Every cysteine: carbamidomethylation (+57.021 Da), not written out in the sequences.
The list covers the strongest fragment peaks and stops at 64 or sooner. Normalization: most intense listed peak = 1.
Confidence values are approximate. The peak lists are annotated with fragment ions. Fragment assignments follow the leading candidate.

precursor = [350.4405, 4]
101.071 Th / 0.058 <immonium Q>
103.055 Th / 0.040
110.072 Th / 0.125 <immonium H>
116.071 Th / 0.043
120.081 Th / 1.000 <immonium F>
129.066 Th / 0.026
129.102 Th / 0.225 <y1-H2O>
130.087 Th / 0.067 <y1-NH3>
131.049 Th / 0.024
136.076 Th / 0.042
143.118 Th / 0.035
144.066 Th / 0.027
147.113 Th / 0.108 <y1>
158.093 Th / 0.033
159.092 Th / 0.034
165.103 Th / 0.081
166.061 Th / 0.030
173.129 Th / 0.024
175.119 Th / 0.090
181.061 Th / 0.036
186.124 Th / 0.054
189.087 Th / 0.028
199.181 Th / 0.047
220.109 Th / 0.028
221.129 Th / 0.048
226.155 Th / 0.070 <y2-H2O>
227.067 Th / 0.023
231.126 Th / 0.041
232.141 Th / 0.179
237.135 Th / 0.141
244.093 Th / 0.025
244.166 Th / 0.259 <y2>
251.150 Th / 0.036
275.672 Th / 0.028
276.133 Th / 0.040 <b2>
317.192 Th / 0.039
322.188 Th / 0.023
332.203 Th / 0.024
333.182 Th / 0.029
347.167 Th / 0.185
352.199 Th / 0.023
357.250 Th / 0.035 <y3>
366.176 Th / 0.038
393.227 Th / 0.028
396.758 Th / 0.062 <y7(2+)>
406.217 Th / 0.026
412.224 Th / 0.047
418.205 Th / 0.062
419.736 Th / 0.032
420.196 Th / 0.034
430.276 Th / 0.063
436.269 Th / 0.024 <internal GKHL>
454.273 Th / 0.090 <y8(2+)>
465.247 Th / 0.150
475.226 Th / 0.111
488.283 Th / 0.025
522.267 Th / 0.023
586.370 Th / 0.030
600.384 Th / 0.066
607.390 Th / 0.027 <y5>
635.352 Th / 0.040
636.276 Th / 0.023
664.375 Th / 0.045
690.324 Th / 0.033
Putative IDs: {"FQDTDGKHLLPK": 0.99}
Molecular formula: C63H99N17O19
Matched intensity: 47%
Observed mass: 1397.733 Da
Order not shown by the fragments: F1-Q2, D3-T4, G6-K7, H8-L9

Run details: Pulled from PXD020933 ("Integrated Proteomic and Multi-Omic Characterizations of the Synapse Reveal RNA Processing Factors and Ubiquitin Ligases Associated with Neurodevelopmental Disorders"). Species listed for the study: Homo sapiens and Mus musculus. The study maps the composition of the excitatory synapse by proteomics of postsynaptic density (PSD) preparations from human iPSC-derived induced neurons and third-trimester fetal human cortex. It also maps the interactors of the neurodevelopmental disorder proteins CUL3 and DDX3X by immunoprecipitation from adult mouse cortex, with IgG as control. Sample conditions: strain: hiPSC-derived induced neurons; material: induced neurons; time: 3 weeks; extract: postsynaptic density fraction. Cleaved with trypsin. Instrument = Q Exactive; fragmentation = HCD.